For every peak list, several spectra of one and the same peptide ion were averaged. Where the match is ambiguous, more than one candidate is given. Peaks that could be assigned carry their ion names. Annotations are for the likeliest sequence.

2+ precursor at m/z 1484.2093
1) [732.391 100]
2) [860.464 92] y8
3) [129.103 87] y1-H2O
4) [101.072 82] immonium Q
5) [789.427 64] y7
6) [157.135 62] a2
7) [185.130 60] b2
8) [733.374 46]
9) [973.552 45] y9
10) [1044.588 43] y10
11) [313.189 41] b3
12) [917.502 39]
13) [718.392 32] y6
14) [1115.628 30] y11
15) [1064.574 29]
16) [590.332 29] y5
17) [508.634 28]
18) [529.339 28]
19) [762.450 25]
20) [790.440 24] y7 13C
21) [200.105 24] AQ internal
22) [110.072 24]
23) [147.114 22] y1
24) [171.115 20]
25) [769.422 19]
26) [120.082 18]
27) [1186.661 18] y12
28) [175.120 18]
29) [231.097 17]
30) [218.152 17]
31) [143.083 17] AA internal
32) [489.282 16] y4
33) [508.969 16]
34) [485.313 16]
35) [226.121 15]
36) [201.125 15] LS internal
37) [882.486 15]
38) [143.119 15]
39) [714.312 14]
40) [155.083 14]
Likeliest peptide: LAQM[Oxidation]QQLSYQDDDSAAAAALAAQTGERK, probability 0.90
Mods: oxidation on M4; Molecular formula: C122H199N37O47S; Order taken from the database: L1-A2, M4-A16, G25-R27

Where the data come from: Sample from Escherichia coli. Method used for fragmentation: HCD.